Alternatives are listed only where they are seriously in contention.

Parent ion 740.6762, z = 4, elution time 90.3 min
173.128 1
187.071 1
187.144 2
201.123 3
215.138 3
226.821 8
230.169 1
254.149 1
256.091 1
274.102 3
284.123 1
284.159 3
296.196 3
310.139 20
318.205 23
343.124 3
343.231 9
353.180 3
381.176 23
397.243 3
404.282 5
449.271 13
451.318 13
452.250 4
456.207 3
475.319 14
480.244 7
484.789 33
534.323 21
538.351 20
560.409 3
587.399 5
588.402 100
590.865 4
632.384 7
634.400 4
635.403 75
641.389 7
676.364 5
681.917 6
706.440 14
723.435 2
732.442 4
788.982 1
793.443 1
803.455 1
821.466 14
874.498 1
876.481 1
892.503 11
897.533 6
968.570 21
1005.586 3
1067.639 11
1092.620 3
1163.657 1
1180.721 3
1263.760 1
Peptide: (tmtpro)-VALPPDAVLTVTLSDASLADAPSK(tmtpro)
Estimated confidence: high, 99%
PTMs: a TMTpro tag on the N-terminus and a TMTpro tag on K24
Molecular formula: C120[13C]14H225N27[15N]4O42
Calculated mass: 2958.6774 Da
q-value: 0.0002
Neutral mass: 2958.676 Da
Assignments: 173.128 internal TV-28; 187.071 internal DA; 187.144 internal LT-28; 201.123 internal TV; 215.138 internal LT; 256.091 internal SDA-18; 274.102 internal SDA; 284.123 internal PDA; 310.139 internal PPD; 318.205 y3^2+; 381.176 internal PPDA; 404.282 b1; 451.318 y1; 475.319 b2; 480.244 internal PPDAV; 538.351 y2; 560.409 a3; 588.402 b3; 635.403 y3; 706.440 y4; 803.455 y5-18; 821.466 y5; 874.498 y6-18; 892.503 y6; 897.533 b6; 968.570 b7; 1005.586 y7; 1067.639 b8; 1092.620 y8; 1163.657 y9; 1180.721 b9; 1263.760 b10-18

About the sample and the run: The protease used was trypsin. Instrument: Orbitrap Fusion Lumos.